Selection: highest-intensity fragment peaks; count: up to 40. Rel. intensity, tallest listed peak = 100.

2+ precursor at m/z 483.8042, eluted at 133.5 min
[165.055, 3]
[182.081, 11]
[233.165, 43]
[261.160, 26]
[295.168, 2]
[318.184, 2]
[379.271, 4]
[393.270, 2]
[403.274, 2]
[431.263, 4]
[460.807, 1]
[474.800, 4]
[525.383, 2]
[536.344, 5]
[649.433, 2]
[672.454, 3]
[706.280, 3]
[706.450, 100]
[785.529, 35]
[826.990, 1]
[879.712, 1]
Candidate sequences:
  FIGIKIIY (99%)
PTMs: none | Mass error: -1.2 ppm | Matched intensity: 94% | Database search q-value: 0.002 | From protein: Adenosine deaminase 2 (ADA2, Q9NZK5) | Location: 283-290 | Organism: Homo sapiens | Order not fixed by the main ion series: F1-I2, K5-I6
Fragment assignments: 182.081 y1; 295.168 y2; 536.344 y4; 649.433 y5; 706.450 y6; 261.160 b2; 318.184 b3; 431.263 b4; 672.454 b6; 785.529 b7; 393.270 b7 2+; 233.165 a2; 403.274 a4; 474.800 precursor-H2O 2+

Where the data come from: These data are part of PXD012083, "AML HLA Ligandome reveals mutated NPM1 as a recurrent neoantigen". The sample was obtained from Homo sapiens. The sample: material: peripheral blood mononuclear cells; clinical group: acute myeloid leukemia; extract: HLA-bound peptides (immunoprecipitation). Was there a digestion step? No, the peptides were measured without protease treatment. Precursors were fragmented using CID.